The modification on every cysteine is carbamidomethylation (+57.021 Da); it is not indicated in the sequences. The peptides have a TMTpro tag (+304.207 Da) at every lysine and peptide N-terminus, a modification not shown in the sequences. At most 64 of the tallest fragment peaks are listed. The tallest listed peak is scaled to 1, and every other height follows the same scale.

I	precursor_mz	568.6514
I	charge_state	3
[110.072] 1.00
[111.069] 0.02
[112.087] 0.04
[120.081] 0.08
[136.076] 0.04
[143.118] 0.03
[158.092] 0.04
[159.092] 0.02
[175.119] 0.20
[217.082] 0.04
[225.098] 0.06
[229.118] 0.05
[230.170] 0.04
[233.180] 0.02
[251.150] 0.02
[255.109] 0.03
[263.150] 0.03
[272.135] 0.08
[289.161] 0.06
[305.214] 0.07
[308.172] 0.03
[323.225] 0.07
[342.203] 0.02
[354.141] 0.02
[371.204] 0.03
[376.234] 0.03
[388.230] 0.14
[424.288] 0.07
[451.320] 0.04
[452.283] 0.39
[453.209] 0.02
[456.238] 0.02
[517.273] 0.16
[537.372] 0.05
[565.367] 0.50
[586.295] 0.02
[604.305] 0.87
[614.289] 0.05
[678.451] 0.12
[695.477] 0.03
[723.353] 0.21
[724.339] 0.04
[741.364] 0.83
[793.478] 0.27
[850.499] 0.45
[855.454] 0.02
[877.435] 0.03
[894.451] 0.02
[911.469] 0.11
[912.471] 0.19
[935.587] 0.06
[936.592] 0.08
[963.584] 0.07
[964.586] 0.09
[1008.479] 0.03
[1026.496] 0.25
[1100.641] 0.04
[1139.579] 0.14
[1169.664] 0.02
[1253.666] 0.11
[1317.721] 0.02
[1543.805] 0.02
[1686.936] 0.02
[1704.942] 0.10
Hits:
* FLLDGLHSEVNR (0.99)
Mods: only the fixed ones; Monoisotopic mass: 1702.9327 Da; Precursor mass error: -0.2 ppm; Explained intensity: 86%; Bond coverage: 11 of 11; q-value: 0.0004; Observed mass: 1702.932 Da
Assigned peaks: 110.072 is immonium H, 112.087 is immonium R-NH3, 120.081 is immonium F, 158.092 is y1-NH3, 175.119 is y1, 217.082 is internal SE, 225.098 is internal HS, 229.118 is internal LD, 251.150 is internal LH, 272.135 is y2-NH3, 289.161 is y2, 305.214 is whole tag, 308.172 is internal GLH, 342.203 is internal LLD, 354.141 is internal HSE, 371.204 is y3-NH3, 388.230 is y3, 424.288 is a1, 452.283 is b1, 453.209 is internal HSEV, 456.238 is y8^2, 517.273 is y4, 537.372 is a2, 565.367 is b2, 586.295 is y5-H2O, 604.305 is y5, 678.451 is b3, 723.353 is y6-H2O, 724.339 is y6-NH3, 741.364 is y6, 793.478 is b4, 850.499 is b5, 894.451 is y8-NH3, 911.469 is y8, 935.587 is a6, 963.584 is b6, 1008.479 is y9-H2O, 1026.496 is y9, 1100.641 is b7, 1139.579 is y10, 1169.664 is b8-H2O

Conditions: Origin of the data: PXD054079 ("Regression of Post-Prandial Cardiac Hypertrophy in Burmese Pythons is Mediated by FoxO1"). The origin of the sample is Python bivittatus. Sample details: material: heart ventricle tissue; mixed: pooled feeding timepoints (TMT multiplex). The proteins underwent trypsin digestion. MS used: Q Exactive HF-X. Where isotope peaks gave a fragment's charge, it was converted to its singly charged m/z.